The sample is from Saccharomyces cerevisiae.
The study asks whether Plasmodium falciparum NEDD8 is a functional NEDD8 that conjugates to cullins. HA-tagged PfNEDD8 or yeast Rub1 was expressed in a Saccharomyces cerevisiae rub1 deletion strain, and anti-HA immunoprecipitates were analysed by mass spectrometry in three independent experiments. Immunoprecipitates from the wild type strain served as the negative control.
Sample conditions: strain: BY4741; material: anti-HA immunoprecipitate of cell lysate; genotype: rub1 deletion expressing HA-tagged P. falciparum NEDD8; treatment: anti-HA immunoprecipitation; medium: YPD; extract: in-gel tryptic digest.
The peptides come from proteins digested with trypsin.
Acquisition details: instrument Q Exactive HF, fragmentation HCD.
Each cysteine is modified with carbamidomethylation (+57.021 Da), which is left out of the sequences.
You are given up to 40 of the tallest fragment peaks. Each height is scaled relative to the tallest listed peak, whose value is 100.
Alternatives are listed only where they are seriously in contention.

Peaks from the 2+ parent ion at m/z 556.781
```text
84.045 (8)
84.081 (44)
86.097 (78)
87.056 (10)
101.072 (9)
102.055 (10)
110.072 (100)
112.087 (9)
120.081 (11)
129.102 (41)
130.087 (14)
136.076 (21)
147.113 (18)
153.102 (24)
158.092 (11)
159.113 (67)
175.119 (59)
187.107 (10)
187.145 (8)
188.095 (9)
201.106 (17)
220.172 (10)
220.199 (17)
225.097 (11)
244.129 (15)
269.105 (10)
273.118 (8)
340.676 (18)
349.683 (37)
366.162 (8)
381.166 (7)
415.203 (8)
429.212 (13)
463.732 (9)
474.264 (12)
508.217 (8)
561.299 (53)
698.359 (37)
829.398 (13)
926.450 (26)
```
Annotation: 175.119 y1 | 474.264 y4 | 561.299 y5 | 698.359 y6 | 349.683 y6++ | 829.398 y7 | 926.450 y8 | 463.732 y8++ | 187.107 b2 | 415.203 b4 | 158.092 y1-NH3 | 273.118 y2-NH3 | 340.676 y6-H2O++ | 159.113 a2 | 225.097 int HS | 269.105 int MH | 366.162 int PMH | 86.097 immonium L/I | 110.072 immonium H | 112.087 immonium R-NH3
Rank 1: SVPMHSAIDR
Estimated probability: 99%
Formula: C46H77N15O15S; Calculated mass: 1111.5444 Da; From protein: Coatomer subunit beta' (SEC27, P41811); Location: 429-438; Residues whose order the peaks leave open: S1-V2, A7-D9